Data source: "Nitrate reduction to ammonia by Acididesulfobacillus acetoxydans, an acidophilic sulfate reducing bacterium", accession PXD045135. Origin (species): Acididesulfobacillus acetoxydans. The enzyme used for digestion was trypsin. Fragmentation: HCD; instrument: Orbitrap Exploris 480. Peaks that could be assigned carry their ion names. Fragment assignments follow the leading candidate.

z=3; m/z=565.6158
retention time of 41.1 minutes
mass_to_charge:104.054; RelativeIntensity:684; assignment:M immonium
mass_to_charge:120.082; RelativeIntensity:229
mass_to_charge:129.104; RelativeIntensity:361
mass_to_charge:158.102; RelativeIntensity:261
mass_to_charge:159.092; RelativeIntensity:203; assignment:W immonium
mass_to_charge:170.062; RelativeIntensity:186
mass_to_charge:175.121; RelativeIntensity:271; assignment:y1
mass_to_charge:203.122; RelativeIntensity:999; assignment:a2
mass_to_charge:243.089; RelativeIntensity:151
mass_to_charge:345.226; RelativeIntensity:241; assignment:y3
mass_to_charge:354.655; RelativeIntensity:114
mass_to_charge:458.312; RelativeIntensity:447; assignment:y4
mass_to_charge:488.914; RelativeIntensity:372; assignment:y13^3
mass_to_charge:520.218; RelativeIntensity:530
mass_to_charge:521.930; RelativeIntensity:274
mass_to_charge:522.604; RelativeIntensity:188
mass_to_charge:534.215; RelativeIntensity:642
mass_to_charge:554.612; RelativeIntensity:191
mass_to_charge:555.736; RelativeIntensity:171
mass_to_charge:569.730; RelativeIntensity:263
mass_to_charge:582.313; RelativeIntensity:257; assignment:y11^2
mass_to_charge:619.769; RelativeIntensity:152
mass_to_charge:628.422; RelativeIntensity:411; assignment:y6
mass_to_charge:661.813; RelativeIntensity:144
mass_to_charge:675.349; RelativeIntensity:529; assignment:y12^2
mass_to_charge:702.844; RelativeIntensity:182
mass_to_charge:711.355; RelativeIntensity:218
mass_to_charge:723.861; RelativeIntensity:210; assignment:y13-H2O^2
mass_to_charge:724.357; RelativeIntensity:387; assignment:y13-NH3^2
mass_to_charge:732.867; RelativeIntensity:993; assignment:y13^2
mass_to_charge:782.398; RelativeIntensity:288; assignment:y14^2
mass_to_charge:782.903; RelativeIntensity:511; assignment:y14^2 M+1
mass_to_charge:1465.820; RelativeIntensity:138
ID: MVDWTIPGEAVILGR and a calcium ion in place of two protons (+37.947 Da), position not fixed by the fragments (0.90)
Protein: CO-methylating acetyl-CoA synthase (DEACI_1304, A0A8S0WGF2)
Protein positions: 145-159
Measured neutral mass: 1693.826 Da